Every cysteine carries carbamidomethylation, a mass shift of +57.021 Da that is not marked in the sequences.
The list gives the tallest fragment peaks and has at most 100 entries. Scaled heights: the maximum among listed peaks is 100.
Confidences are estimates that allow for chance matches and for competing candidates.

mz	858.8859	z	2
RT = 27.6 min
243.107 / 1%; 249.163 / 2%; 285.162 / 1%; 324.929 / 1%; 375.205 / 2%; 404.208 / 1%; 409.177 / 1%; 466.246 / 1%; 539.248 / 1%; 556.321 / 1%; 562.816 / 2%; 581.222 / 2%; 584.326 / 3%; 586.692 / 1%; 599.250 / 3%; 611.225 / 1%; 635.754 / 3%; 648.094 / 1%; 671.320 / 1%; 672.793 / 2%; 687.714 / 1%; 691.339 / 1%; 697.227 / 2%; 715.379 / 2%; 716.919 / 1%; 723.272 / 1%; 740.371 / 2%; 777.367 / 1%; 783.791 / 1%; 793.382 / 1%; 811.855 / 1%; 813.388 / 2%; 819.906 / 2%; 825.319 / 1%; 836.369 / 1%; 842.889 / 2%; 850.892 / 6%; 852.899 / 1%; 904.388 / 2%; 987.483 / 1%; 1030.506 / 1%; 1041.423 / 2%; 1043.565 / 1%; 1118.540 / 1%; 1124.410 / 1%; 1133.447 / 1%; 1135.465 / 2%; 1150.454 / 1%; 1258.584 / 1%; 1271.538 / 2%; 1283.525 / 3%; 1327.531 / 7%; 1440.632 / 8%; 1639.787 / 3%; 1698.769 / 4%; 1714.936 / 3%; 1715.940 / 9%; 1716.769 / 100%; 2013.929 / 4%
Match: YIIGHNDGTFCYEK
Assignment confidence: secure
Molecular formula: C77H109N19O24S
Theoretical neutral mass: 1715.7614 Da
Share of listed intensity explained: 61%
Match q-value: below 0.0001
Source protein: Regulatory protein, luxR family (SAMN05444388_10449, A0A1M5M6G2)
Residues: 377-390
Organism: Flavobacterium johnsoniae
Stretches of unproven order: N6-D7, G8-F10, C11-K14
Ions assigned: a2 at 249.163, a5 at 556.321, b5 at 584.326, y4 at 599.250, y10^2+ at 635.754, y13^2+ at 777.367, b7 at 813.388, y7 at 904.388, b10 at 1118.540, y9 at 1133.447, y11 at 1327.531, y12 at 1440.632, precursor at 1716.769

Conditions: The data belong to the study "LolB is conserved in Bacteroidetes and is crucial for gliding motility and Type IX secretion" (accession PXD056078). The sample analysed here came from Flavobacterium johnsoniae. Proteins were cut into peptides with trypsin. The mass spectrometer used for acquisition was timsTOF Pro.